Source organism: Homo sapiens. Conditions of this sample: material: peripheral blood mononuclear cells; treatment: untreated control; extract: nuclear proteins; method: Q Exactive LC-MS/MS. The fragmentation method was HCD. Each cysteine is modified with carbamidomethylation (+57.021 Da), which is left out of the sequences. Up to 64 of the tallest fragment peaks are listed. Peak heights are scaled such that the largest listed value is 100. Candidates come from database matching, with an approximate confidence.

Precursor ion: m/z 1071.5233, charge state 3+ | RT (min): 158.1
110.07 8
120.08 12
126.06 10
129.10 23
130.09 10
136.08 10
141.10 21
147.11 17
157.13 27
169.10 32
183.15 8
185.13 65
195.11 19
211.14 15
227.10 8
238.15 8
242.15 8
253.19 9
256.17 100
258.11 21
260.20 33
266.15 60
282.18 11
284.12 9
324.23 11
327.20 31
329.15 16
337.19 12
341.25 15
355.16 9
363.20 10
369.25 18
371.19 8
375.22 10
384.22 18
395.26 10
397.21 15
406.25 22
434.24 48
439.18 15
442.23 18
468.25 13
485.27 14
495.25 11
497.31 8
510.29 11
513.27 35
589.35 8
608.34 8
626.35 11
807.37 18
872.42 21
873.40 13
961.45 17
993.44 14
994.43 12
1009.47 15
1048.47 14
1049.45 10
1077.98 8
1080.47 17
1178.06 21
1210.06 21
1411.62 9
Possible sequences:
1. ALALAGEPAPPAPAPPEDHPDEEM(+15.99)GFTIDIK (90%)
Modified residues: oxidation on M24
Taxon: Homo sapiens
Peak labels: y1 (147.11), y2 (260.20), y3 (375.22), y5 (589.35), y17²⁺ (993.44), y22²⁺ (1210.06), b2 (185.13), b3 (256.17), b4 (369.25), b6 (497.31), b7 (626.35), y1-H2O (129.10), y1-NH3 (130.09), y17-CH4SO²⁺ (961.45), y22-CH4SO²⁺ (1178.06), b3-H2O (238.15), b7-H2O (608.34), a2 (157.13), a4 (341.25), LAG internal (242.15), AGE internal (258.11), PAP internal (266.15), GEP internal (284.12), APPA internal (337.19), AGEP internal (355.16), PAPP internal (363.20), LAGE internal (371.19), PAPPA internal (434.24), PPED internal (439.18), imm(H) (110.07), imm(F) (120.08)